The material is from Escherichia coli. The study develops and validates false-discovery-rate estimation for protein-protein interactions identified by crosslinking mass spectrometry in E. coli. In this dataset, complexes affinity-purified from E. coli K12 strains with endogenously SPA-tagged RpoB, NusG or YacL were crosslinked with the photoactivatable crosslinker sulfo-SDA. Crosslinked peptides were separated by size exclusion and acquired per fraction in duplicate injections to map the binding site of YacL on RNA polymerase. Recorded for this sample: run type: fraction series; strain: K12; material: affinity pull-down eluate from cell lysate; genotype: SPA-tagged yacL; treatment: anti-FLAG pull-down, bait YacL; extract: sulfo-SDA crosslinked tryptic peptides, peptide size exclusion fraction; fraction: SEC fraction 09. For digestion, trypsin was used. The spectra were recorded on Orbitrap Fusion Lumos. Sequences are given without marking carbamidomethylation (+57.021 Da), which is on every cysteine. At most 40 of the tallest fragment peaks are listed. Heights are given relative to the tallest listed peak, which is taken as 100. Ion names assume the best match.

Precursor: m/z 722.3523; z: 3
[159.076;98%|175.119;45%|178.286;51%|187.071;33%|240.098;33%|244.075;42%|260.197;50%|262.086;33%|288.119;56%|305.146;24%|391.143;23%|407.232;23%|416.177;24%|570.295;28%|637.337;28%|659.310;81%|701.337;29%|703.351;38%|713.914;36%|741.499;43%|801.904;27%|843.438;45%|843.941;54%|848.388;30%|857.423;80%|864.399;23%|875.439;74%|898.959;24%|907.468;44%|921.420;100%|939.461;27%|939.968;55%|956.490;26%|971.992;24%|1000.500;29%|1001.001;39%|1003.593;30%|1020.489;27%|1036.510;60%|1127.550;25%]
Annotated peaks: 260.197 (y2), 407.232 (y3), 570.295 (y4), 701.337 (y5), 864.399 (y6), 921.420 (y7), 1020.489 (y8), 801.904 (y13++), 875.439 (y14++), 939.461 (y15++), 159.076 (b2), 288.119 (b3), 416.177 (b4), 848.388 (b7), 637.337 (y5-CH4SO), 857.423 (y7-CH4SO), 956.490 (y8-CH4SO), 843.438 (y14-CH4SO++), 907.468 (y15-CH4SO++), 1127.550 (b10-H2O), 843.941 (y14-CH4SO++ isotope), 939.968 (y15++ isotope)
Ranked matches: {"TGEQFERPVTVGYMYM[+15.9949]LK": "99%"}
Mods: oxidation on M16 | Molecular formula: C97H149N23O29S2 | Bond coverage: 12 of 17 | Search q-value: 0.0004 | Measured neutral mass: 2164.035 Da